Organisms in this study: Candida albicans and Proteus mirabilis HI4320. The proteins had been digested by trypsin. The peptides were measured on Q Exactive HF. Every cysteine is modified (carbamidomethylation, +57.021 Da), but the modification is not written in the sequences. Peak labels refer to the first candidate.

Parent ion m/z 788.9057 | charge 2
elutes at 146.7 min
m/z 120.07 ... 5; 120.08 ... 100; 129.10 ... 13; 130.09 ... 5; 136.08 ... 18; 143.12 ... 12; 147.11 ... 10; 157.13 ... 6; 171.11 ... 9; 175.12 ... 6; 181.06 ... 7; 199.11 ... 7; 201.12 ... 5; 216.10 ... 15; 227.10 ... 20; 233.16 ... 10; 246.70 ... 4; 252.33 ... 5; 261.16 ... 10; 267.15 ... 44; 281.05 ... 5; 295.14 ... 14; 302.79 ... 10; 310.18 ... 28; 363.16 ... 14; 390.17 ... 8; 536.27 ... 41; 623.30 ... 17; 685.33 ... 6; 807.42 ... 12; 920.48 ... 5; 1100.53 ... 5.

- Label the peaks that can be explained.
  147.11 is y1 +K; 310.18 is y2 +Y; 536.27 is y4 +PE; 623.30 is y5 +S; 807.42 is y7 +AL; 295.14 is b2 +FF; 129.10 is y1-H2O; 130.09 is y1-NH3; 267.15 is a2; 199.11 is internal PE-CO; 201.12 is internal LS; 216.10 is internal SQ; 227.10 is internal PE; 233.16 is internal FI-CO; 261.16 is internal FI; 363.16 is internal FSQ; 390.17 is internal PEY; 120.08 is Imm-F; 136.08 is Imm-Y

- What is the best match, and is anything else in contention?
  FFSQFIALSPEYK [high]